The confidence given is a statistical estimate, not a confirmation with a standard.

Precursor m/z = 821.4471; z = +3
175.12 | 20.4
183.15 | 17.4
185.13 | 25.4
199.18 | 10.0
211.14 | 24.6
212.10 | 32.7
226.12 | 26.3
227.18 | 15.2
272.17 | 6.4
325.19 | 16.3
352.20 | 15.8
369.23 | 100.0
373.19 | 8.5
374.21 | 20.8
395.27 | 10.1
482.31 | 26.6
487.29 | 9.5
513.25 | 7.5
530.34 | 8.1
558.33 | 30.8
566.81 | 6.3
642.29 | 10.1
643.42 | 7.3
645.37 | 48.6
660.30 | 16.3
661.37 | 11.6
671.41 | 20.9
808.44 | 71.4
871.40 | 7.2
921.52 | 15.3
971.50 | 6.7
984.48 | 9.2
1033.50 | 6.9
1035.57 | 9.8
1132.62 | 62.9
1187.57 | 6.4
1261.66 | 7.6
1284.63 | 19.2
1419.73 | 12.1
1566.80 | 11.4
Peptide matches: {"LALPLYPQFGTEPNIYYIPPR": "99%"}
Mods: none | Formula: C120H176N26O30 | Theoretical neutral mass: 2461.3046 Da | Backbone bonds with an ion: 15 of 20 | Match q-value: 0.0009 | Precursor neutral mass: 2461.319 Da | Stretches of unproven order: L1-A2, L3-P4, L5-Y6, P7-Q8, G10-T11
Matched peaks: 175.12 = y1, 183.15 = int. LP-CO, 185.13 = b2, 211.14 = int. LP, 212.10 = int. PN, 226.12 = int. PQ, 272.17 = y2, 325.19 = int. PNI, 352.20 = y3-NH3, 369.23 = y3, 373.19 = int. PQF, 374.21 = int. PLY, 395.27 = b4, 482.31 = y4, 487.29 = int. LPLY, 566.81 = y9²⁺, 643.42 = a6, 645.37 = y5, 660.30 = int. PQFGTE, 671.41 = b6, 808.44 = y6, 921.52 = y7, 1035.57 = y8, 1132.62 = y9, 1261.66 = y10, 1419.73 = y12, 1566.80 = y13

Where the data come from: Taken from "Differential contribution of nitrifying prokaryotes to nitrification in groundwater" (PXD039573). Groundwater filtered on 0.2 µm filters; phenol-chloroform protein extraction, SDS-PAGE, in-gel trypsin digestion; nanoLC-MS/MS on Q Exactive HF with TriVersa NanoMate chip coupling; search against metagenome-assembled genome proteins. Experimental condition: material: groundwater filter biomass (0.2 µm); setting: karstic carbonate rock aquifer groundwater; extract: phenol-chloroform protein extract, in-gel tryptic digest. Proteins were cut into peptides with trypsin. Fragment spectra were generated by HCD and measured on Q Exactive HF.